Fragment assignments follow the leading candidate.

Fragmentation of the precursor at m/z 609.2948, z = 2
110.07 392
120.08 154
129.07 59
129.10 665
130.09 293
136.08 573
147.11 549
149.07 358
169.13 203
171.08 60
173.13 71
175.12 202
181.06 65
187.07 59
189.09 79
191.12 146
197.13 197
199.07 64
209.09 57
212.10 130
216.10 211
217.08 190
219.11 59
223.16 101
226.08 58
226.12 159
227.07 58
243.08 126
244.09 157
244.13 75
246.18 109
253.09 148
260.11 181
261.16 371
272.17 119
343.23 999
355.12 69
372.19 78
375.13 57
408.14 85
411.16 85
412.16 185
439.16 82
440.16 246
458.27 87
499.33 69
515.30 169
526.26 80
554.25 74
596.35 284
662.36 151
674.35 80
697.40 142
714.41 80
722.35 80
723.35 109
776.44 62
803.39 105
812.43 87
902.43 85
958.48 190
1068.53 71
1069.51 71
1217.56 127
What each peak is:
- 343.23: y3
- 129.10: y1-H2O
- 147.11: y1
- 130.09: y1-NH3
- 958.48: y9
- 260.11: b2
- 243.08: b2-NH3
- 246.18: y2
- 714.41: y7
- 372.19: int. NTGV
- 1069.51: y10-NH3
- 1068.53: y10-H2O
- 499.33: y5
- 375.13: b3
Putative IDs: {"MQDENTGVPVK": "99%"}
Modified residues: none | Formula: C50H84N14O19S | Precursor error: -0.6 ppm | Intensity explained: 33% | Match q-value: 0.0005 | Observed mass: 1216.575 Da | Residues the ladder does not order: M1-Q2, N5-T6, G7-V8

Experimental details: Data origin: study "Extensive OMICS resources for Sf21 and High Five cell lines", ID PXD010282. Organisms in this study: Spodoptera frugiperda and Trichoplusia ni. Conditions of this sample: strain: Sf21; material: cells; extract: tryptic peptides, high pH reversed-phase prefractionated; method: MaxQuant Andromeda peak list, HCD FTMS. Cleavage enzyme: trypsin. Where isotope peaks gave a fragment's charge, it was converted to its singly charged m/z.